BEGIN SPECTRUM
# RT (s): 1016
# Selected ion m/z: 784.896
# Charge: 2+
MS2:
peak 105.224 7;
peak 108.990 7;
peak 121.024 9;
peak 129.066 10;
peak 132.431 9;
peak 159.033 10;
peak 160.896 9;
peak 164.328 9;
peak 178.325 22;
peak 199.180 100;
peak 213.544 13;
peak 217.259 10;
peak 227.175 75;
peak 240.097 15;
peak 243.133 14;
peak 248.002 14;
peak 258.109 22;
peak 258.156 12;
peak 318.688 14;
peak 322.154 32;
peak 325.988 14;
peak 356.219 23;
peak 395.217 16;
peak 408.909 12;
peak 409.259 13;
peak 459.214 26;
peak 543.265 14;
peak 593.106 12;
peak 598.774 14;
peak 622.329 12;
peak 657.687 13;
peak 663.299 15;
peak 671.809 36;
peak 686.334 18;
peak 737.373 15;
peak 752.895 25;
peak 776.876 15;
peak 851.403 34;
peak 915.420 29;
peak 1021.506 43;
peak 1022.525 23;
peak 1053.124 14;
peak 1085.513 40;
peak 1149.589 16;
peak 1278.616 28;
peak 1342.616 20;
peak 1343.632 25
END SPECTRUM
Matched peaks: 199.180: a(2) | 227.175: b(2) | 240.097: internal EQ-H2O | 243.133: internal IE | 258.109: internal EQ | 258.156: y(2)-CH4SO | 322.154: y(2) | 356.219: b(3) | 395.217: y(3)-CH4SO | 459.214: y(3) | 543.265: y(9)(2+) | 598.774: y(10)-NH3(2+) | 663.299: y(11)-NH3(2+) | 671.809: y(11)(2+) | 686.334: y(5) | 737.373: y(6)-CH4SO | 752.895: precursor-CH4SO(2+) | 915.420: y(7) | 1085.513: y(9) | 1278.616: y(11)-CH4SO | 1342.616: y(11)
Match: LIEQGLNDNLHM[+15.9949]R, very high, 99%
Modifications: oxidation on M12
Chemical formula: C65H109N21O22S
Theoretical neutral mass: 1567.7777 Da
Cleavages seen: 7 of 12
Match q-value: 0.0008

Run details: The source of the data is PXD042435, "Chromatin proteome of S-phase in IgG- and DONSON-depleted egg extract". Sample species: Xenopus laevis. The sample: material: egg extract replicating chromatin; fraction: band 08. Proteolytic enzyme: trypsin. Spectra from Orbitrap Fusion Lumos.